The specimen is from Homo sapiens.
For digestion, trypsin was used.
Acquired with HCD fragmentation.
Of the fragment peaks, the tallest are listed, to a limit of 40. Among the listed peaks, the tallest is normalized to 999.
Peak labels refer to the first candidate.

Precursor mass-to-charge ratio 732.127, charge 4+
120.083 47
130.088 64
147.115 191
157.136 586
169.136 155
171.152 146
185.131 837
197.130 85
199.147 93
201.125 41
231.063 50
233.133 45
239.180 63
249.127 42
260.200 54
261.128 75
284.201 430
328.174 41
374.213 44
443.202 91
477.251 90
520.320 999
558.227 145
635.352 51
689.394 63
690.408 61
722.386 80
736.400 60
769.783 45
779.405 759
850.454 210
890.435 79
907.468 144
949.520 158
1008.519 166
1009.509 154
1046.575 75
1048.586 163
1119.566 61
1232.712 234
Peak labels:
ion	m/z
y1-NH3	130.088
y1	147.115
a2	157.136
PV-CO internal	169.136
VV-CO internal	171.152
b2	185.131
PV internal	197.130
VV internal	199.147
VT internal	201.125
DD internal	231.063
PY-CO internal	233.133
y2	260.200
PY internal	261.128
b3	284.201
PVM internal	328.174
PYI internal	374.213
PVMD internal	443.202
y4	520.320
PVMDD internal	558.227
y5	635.352
y6	722.386
y7	779.405
y8-NH3	890.435
y8	907.468
y9	1008.519
y10-NH3	1119.566
b12	1232.712
Interpretation: ALVVTIQEAHGLPVMDDQTQGSDPYIK - 90%
Mods: none | Elemental formula: C128H205N33O43S | Calculated mass: 2924.4590 Da | Protein match: Synaptotagmin-11 (SYT11, Q9BT88) | Position in protein: 173-199 | Taxon: Homo sapiens